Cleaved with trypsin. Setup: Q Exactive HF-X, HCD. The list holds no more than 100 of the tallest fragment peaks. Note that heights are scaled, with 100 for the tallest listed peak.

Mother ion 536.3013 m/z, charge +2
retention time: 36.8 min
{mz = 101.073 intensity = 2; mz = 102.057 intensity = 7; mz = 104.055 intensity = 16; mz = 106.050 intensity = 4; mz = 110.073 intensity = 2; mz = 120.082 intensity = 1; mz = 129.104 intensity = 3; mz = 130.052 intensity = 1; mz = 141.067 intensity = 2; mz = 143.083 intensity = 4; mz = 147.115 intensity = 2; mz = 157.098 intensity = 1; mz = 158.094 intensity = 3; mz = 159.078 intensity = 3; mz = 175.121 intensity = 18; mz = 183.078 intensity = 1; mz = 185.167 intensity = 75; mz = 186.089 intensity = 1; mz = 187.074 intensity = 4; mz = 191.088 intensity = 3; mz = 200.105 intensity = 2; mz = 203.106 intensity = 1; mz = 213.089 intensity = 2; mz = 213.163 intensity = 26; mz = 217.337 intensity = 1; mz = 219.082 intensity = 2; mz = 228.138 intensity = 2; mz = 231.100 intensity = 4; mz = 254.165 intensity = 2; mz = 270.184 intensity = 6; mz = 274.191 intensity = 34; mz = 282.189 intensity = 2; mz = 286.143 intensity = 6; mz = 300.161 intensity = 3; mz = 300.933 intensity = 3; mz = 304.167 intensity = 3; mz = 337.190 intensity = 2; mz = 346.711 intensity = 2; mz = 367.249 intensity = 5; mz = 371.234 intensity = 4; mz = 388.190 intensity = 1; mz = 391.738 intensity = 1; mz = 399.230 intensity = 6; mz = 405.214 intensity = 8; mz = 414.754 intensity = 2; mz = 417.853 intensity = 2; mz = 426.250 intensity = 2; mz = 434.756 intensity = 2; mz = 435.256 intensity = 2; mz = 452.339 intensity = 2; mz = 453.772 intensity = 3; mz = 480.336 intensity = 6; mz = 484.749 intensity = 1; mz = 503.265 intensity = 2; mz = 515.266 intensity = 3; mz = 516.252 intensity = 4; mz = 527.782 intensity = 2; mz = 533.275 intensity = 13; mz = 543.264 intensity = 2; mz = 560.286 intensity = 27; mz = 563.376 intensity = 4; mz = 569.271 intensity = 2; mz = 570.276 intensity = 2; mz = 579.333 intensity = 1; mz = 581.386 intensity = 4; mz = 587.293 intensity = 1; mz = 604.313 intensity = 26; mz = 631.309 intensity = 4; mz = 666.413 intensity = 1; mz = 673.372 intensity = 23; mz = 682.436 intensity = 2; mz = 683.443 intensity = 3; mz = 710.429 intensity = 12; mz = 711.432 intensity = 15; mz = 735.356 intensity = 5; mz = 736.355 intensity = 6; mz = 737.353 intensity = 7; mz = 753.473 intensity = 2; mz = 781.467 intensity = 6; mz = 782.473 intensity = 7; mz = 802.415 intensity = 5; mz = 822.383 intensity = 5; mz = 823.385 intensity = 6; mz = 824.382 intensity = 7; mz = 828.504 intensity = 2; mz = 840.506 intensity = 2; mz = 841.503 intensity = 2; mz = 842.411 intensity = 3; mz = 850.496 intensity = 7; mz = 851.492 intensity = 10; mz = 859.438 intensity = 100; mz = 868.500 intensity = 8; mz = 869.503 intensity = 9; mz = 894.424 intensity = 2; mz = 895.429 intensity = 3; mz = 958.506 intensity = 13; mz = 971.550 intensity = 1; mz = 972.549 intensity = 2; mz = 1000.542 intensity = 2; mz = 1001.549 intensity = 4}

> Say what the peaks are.
175.121 y1; 274.191 y2; 503.265 y4; 560.286 y5; 673.372 y6; 337.190 y6++; 802.415 y7; 859.438 y8; 958.506 y9; 213.163 b2; 270.184 b3; 399.230 b4; 158.094 y1-NH3; 543.264 y5-NH3; 842.411 y8-NH3; 185.167 a2; 371.234 a4; 527.782 p-NH3++; 129.104 internal VG-CO; 157.098 internal VG; 159.078 internal GE-CO; 187.074 internal GE; 286.143 internal VGE; 300.161 internal GEI; 102.057 immonium E

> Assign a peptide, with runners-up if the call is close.
1. IVGEIGNDVR (high)
Probable second peptide in the scan: RPIITEASMAQTER [z=3] - 254.165 b2; 304.167 y2; 367.249 b3; 405.214 y3; 480.336 b4; 533.275 y4; 581.386 b5; 604.313 y5; 710.429 b6; 735.356 y6; 781.467 b7; 822.383 y7; 868.500 b8